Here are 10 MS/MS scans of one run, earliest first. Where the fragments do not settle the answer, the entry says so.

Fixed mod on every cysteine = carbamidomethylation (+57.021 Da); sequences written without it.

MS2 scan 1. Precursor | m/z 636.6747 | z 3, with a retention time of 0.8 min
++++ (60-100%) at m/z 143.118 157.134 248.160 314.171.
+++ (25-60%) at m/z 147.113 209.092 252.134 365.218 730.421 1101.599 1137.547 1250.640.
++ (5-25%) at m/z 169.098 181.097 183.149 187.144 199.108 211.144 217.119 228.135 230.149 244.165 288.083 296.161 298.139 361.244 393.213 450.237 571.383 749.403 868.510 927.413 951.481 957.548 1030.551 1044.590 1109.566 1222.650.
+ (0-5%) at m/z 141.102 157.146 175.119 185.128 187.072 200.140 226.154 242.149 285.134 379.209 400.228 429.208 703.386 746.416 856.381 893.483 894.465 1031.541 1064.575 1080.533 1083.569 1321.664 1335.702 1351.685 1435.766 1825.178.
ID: no confident match

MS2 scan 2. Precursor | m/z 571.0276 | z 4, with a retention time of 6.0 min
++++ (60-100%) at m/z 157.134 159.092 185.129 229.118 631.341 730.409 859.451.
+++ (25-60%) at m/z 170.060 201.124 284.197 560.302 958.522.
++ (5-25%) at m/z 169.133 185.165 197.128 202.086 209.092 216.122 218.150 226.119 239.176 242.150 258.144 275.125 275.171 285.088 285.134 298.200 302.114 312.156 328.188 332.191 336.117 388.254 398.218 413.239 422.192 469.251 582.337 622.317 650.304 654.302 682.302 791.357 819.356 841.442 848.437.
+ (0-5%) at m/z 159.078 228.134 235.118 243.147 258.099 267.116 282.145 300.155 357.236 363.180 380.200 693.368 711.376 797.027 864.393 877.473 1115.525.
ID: WDIFHHPVDAQSHEIHNKA (0.90)
Mods: none | Residues the ladder does not order: W1-D2, I3-S12, K18-A19
Fragment annotation:
- 159.092: W immonium
- 201.124: y2-NH3
- 218.150: y2
- 302.114: b2
- 332.191: y3
- 469.251: y4
- 582.337: y5
- 693.368: y6-H2O
- 711.376: y6
- 848.437: y7
Probable co-eluting peptide: ALVEVAGDLQK, 2+, precursor 571.82. Ions: b2 185.129, y2 275.171, b3 284.197, y3 388.254, b4 413.239, y5 560.302, y6 631.341, y7 730.409, y8 859.451, y9 958.522

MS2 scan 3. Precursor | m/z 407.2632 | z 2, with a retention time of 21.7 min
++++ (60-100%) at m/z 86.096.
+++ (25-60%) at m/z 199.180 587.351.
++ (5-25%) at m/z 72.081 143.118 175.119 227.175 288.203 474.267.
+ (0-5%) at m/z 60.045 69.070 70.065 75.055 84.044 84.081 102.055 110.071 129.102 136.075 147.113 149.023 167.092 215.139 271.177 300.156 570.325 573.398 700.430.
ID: IILGELR (0.85); LLIGEIR (0.05)
Mass alone cannot separate the I and L versions.
Mods: none | Residues the ladder does not order: G4-E5
Fragment annotation for the leading candidate:
- 84.044: E-H2O immonium
- 86.096: L/I immonium
- 102.055: E immonium
- 175.119: y1
- 199.180: a2
- 227.175: b2
- 271.177: y2-NH3
- 288.203: y2
- 300.156: internal LGE
- 474.267: y4
- 570.325: y5-NH3
- 587.351: y5
- 700.430: y6

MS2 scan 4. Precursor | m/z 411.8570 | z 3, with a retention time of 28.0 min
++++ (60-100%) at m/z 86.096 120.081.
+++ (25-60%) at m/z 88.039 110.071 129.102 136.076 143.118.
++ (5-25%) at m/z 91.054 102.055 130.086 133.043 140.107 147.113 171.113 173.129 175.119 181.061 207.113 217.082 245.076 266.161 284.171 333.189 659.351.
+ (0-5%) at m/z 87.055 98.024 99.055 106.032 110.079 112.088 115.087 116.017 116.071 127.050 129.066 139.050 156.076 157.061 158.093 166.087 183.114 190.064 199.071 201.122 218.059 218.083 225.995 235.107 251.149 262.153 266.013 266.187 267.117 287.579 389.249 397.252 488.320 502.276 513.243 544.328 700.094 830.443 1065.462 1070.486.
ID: DECGLDFIHK (0.95)
Mods: only the fixed ones | Residues the ladder does not order: D1-E2, C3-L5
Fragment annotation:
- 86.096: L/I immonium
- 88.039: a1
- 102.055: E immonium
- 110.071: H immonium
- 120.081: F immonium
- 129.102: y1-H2O
- 130.086: y1-NH3
- 133.043: C(cam) immonium
- 143.118: internal GL-CO
- 147.113: y1
- 171.113: internal GL
- 190.064: internal CG-CO
- 217.082: a2
- 218.059: internal CG
- 218.083: a2 isotope
- 245.076: b2
- 251.149: internal IH
- 266.161: y2-H2O
- 284.171: y2
- 397.252: y3
- 513.243: internal DFIH
- 544.328: y4
- 659.351: y5

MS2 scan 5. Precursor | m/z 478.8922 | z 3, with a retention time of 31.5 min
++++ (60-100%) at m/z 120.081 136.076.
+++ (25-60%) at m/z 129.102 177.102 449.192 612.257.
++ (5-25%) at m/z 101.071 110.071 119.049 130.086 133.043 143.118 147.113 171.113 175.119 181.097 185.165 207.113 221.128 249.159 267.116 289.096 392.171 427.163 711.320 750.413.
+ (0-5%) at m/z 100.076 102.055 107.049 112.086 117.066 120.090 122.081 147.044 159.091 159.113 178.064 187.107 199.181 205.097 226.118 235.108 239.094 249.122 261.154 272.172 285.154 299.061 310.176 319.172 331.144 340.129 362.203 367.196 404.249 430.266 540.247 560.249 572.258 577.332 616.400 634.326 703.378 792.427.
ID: unidentified

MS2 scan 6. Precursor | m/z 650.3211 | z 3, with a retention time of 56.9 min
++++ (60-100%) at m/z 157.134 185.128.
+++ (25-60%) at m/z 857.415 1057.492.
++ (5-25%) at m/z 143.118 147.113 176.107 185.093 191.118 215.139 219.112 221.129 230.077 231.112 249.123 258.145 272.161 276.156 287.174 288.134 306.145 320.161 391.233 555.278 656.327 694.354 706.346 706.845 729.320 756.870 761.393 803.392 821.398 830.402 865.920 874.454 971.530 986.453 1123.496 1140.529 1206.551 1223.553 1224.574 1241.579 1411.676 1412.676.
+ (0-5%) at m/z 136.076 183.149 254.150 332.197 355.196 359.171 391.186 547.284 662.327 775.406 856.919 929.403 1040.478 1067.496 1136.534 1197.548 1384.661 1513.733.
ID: not identified

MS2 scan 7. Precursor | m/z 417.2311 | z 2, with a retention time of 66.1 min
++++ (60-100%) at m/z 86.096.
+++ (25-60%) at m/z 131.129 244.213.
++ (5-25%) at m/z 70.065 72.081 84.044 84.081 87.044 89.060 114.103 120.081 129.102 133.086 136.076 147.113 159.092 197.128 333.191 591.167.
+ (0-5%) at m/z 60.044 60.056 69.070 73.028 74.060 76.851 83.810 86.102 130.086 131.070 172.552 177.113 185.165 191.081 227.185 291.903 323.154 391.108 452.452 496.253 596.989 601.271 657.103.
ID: no peptide assigned

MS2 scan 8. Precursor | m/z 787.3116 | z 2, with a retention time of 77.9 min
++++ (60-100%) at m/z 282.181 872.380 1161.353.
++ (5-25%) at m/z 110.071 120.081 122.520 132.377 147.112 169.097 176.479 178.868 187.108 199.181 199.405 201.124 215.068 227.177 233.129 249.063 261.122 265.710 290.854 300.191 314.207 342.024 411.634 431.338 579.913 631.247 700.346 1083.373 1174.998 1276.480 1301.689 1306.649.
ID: none found

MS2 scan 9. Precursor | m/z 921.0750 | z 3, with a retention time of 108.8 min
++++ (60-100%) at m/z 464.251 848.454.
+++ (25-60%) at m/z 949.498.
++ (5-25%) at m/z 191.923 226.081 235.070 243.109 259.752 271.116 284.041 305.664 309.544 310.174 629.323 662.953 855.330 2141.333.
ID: unknown

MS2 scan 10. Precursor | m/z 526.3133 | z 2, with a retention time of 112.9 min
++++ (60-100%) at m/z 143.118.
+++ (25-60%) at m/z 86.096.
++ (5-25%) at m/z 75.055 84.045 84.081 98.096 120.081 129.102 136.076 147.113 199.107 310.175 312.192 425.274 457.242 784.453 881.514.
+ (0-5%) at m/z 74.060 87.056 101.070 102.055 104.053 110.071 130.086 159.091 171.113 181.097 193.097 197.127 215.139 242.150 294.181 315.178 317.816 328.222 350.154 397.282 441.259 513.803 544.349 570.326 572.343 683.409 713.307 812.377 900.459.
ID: no reliable match

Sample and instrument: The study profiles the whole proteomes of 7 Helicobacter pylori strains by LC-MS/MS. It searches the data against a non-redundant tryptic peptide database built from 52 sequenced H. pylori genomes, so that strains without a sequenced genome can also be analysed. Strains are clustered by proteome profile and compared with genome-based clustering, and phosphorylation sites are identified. Sample details: organism: Helicobacter pylori. Digestion of the proteins employed trypsin.